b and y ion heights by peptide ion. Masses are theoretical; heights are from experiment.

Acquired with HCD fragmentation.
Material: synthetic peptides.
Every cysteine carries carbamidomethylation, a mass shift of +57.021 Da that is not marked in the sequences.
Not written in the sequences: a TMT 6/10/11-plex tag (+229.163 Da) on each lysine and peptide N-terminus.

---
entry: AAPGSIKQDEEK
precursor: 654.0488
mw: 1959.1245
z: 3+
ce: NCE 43
mz: [301.207, 372.244, 376.276, 505.318, 526.319, 542.350, 613.351, 617.856, 634.361, 663.893, 717.914, 726.435, 728.414, 746.425, 749.388, 794.951, 830.470, 877.446, 1434.820]
intensity: [100.0, 75.0, 50.0, 22.0, 7.0, 9.0, 18.0, 7.0, 29.0, 13.0, 5.0, 7.0, 5.0, 4.0, 18.0, 22.0, 8.0, 12.0, 6.0]
ion: ["b1", "b2", "y1", "y2", "b4", "b7 2+", "b5", "y6 2+", "y3", "b9 2+", "y8 2+", "b6", "b10 2+", "y9 2+", "y4", "y10 2+", "y11 2+", "y5", "y8"]

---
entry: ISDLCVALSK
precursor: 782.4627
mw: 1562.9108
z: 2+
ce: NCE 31
mz: [343.254, 376.276, 430.286, 463.308, 545.313, 576.392, 647.429, 658.397, 746.497, 818.428, 906.528, 917.496, 988.534, 1019.612, 1101.618, 1134.639, 1188.650, 1221.671]
intensity: [54.0, 34.0, 19.0, 45.0, 100.0, 31.0, 45.0, 21.0, 24.0, 30.0, 33.0, 32.0, 34.0, 67.0, 27.0, 15.0, 14.0, 62.0]
ion: ["b1", "y1", "b2", "y2", "b3", "y3", "y4", "b4", "y5", "b5", "y6", "b6", "b7", "y7", "b8", "y8", "b9", "y9"]

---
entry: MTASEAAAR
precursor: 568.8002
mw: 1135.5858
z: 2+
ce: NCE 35
mz: [175.119, 246.156, 317.193, 361.211, 388.230, 462.258, 517.273, 533.295, 620.328, 675.342, 749.370, 776.390, 820.407, 891.444, 962.481]
intensity: [100.0, 9.0, 7.0, 17.0, 31.0, 8.0, 5.0, 14.0, 8.0, 26.0, 33.0, 19.0, 21.0, 24.0, 15.0]
ion: ["y1", "y2", "y3", "b1", "y4", "b2", "y5", "b3", "b4", "y7", "b5", "y8", "b6", "b7", "b8"]

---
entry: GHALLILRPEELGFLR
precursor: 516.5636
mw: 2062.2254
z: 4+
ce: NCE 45
mz: [175.119, 212.629, 248.147, 287.192, 288.203, 304.690, 361.232, 424.251, 435.271, 480.761, 492.293, 495.288, 558.812, 605.377, 608.372, 615.354, 671.896, 721.456, 728.438, 729.935, 734.420, 784.980, 863.462, 960.515]
intensity: [30.0, 53.0, 16.0, 30.0, 6.0, 5.0, 2.0, 100.0, 2.0, 2.0, 9.0, 51.0, 2.0, 10.0, 10.0, 7.0, 10.0, 2.0, 9.0, 1.0, 7.0, 2.0, 3.0, 23.0]
ion: ["y1", "b2 2+", "b3 2+", "b1", "y2", "b4 2+", "b5 2+", "b2", "y3", "y8 2+", "y4", "b3", "y9 2+", "y5", "b4", "y10 2+", "y11 2+", "b5", "y12 2+", "b11 2+", "y6", "y13 2+", "y7", "y8"]

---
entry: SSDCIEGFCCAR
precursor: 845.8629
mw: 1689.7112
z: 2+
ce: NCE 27
mz: [175.119, 246.156, 317.202, 404.234, 406.187, 519.261, 566.217, 679.292, 770.307, 899.350, 921.419, 978.440, 1125.508, 1172.465, 1287.491, 1374.524, 1516.607]
intensity: [27.6, 5.7, 23.0, 8.0, 6.9, 100.0, 10.3, 14.9, 48.3, 10.3, 43.7, 13.8, 11.5, 52.9, 6.9, 5.7, 6.9]
ion: ["y1", "y2", "b1", "b2", "y3", "b3", "y4", "b4", "y6", "y7", "b6", "b7", "b8", "y9", "y10", "y11", "b11"]

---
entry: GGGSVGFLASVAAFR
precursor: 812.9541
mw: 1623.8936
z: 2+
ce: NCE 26
mz: [175.119, 287.192, 464.262, 488.267, 587.335, 721.399, 791.425, 834.483, 975.546, 1038.573, 1062.578, 1137.641, 1232.684, 1303.721, 1338.716, 1450.789]
intensity: [55.0, 22.0, 22.0, 54.0, 52.0, 25.0, 84.0, 39.0, 39.0, 100.0, 25.0, 20.0, 30.0, 36.0, 32.0, 69.0]
ion: ["y1", "b1", "y4", "b4", "b5", "y7", "b7", "y8", "b9", "y10", "b10", "y11", "b12", "b13", "y14", "b14"]

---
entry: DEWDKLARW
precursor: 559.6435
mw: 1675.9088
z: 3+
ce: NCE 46
mz: [205.097, 345.197, 361.198, 432.235, 451.792, 474.240, 509.306, 545.319, 566.806, 602.345, 623.348, 658.866, 660.319, 666.867, 775.346, 1017.604]
intensity: [7.0, 61.0, 11.0, 12.0, 14.0, 73.0, 14.0, 12.0, 67.0, 4.0, 17.0, 14.0, 25.0, 16.0, 100.0, 3.0]
ion: ["y1", "b1", "y2", "y3", "y5 2+", "b2", "y6 2+", "y4", "b5 2+", "y7 2+", "b6 2+", "b7 2+", "b3", "y8 2+", "b4", "y6"]

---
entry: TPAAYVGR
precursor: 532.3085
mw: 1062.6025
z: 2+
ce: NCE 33
mz: [175.119, 232.140, 331.218, 367.203, 494.272, 499.308, 565.309, 570.345, 636.346, 733.408, 832.477, 889.498]
intensity: [23.0, 3.0, 65.0, 6.0, 2.0, 3.0, 4.0, 22.0, 3.0, 100.0, 10.0, 8.0]
ion: ["y1", "y2", "b1", "y7 2+", "y4", "b3", "y5", "b4", "y6", "b5", "b6", "b7"]

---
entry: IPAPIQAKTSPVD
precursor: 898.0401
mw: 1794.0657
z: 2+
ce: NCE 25
mz: [330.166, 343.254, 440.307, 511.344, 639.421, 642.872, 689.945, 721.481, 726.917, 733.461, 831.521, 849.540, 875.504, 920.577, 946.541, 1074.599, 1284.736, 1355.773, 1452.826]
intensity: [4.0, 100.0, 1.0, 11.0, 4.0, 4.0, 7.0, 2.0, 44.0, 22.0, 22.0, 2.0, 3.0, 1.0, 2.0, 3.0, 7.0, 1.0, 45.0]
ion: ["y3", "b1", "b2", "b3", "b8 2+", "y10 2+", "b9 2+", "b5", "y12 2+", "b10 2+", "b12 2+", "b6", "y6", "b7", "y7", "y8", "y10", "y11", "y12"]

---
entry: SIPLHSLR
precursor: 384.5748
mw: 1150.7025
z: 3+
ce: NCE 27
mz: [175.119, 256.651, 288.203, 317.202, 361.719, 375.235, 389.245, 430.286, 432.761, 512.294, 527.339, 625.378, 640.423, 722.431]
intensity: [17.0, 52.0, 8.0, 7.0, 7.0, 52.0, 4.0, 100.0, 2.0, 64.0, 6.0, 10.0, 41.0, 4.0]
ion: ["y1", "y4 2+", "y2", "b1", "y6 2+", "y3", "b5 2+", "b2", "b6 2+", "y4", "b3", "y5", "b4", "y6"]

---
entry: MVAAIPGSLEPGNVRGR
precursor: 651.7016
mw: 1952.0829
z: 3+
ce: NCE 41
mz: [175.119, 232.140, 361.211, 378.217, 388.242, 442.738, 460.279, 487.310, 499.281, 531.316, 542.797, 571.307, 601.353, 602.353, 619.834, 658.374, 676.376, 711.894, 715.437, 747.413, 755.427, 884.470, 956.544, 1141.607, 1238.660]
intensity: [8.0, 6.0, 22.0, 54.0, 1.0, 2.0, 21.0, 2.0, 1.0, 46.0, 2.0, 2.0, 5.0, 100.0, 20.0, 2.0, 2.0, 1.0, 42.0, 2.0, 20.0, 2.0, 2.0, 1.0, 5.0]
ion: ["y1", "y2", "b1", "y7 2+", "y3", "y8 2+", "b2", "y4", "y9 2+", "b3", "y10 2+", "y11 2+", "y5", "b4", "y12 2+", "y6", "y13 2+", "y14 2+", "b5", "y15 2+", "y7", "y8", "b8", "y11", "y12"]

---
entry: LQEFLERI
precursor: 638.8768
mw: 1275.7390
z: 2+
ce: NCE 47
mz: [132.102, 288.203, 343.254, 417.246, 471.313, 530.330, 600.355, 677.398, 747.424, 806.441, 860.508, 934.499]
intensity: [4.0, 24.0, 43.0, 14.0, 46.0, 4.0, 100.0, 10.0, 50.0, 4.0, 10.0, 11.0]
ion: ["y1", "y2", "b1", "y3", "b2", "y4", "b3", "y5", "b4", "y6", "b5", "y7"]

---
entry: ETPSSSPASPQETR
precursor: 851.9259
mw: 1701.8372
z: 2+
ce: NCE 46
mz: [175.119, 276.167, 359.213, 405.209, 460.260, 533.268, 557.313, 630.321, 644.345, 717.353, 731.377, 788.390, 818.409, 885.442, 915.462, 972.474, 986.499, 1059.506, 1073.531, 1146.539, 1243.591, 1344.639]
intensity: [43.0, 50.0, 100.0, 5.0, 42.0, 2.0, 1.0, 24.0, 11.0, 9.0, 17.0, 6.0, 21.0, 21.0, 1.0, 6.0, 5.0, 6.0, 3.0, 5.0, 13.0, 3.0]
ion: ["y1", "y2", "b1", "y3", "b2", "y4", "b3", "y5", "b4", "y6", "b5", "y7", "b6", "y8", "b7", "y9", "b8", "y10", "b9", "y11", "y12", "y13"]

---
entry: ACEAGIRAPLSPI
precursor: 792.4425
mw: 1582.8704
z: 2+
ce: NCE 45
mz: [132.102, 229.155, 301.207, 316.187, 461.238, 494.266, 526.324, 529.784, 578.311, 590.281, 597.361, 634.853, 661.318, 678.369, 718.339, 753.462, 831.423, 866.546, 923.567, 987.524, 994.604, 1123.647, 1155.614, 1283.678, 1355.730]
intensity: [2.0, 80.0, 32.0, 16.0, 23.0, 20.0, 4.0, 1.0, 3.0, 48.0, 2.0, 2.0, 36.0, 3.0, 100.0, 4.0, 27.0, 2.0, 5.0, 4.0, 14.0, 4.0, 2.0, 6.0, 2.0]
ion: ["y1", "y2", "b1", "y3", "b2", "b7 2+", "y5", "b8 2+", "b9 2+", "b3", "y6", "b10 2+", "b4", "b11 2+", "b5", "y7", "b6", "y8", "y9", "b7", "y10", "y11", "b9", "y12", "b11"]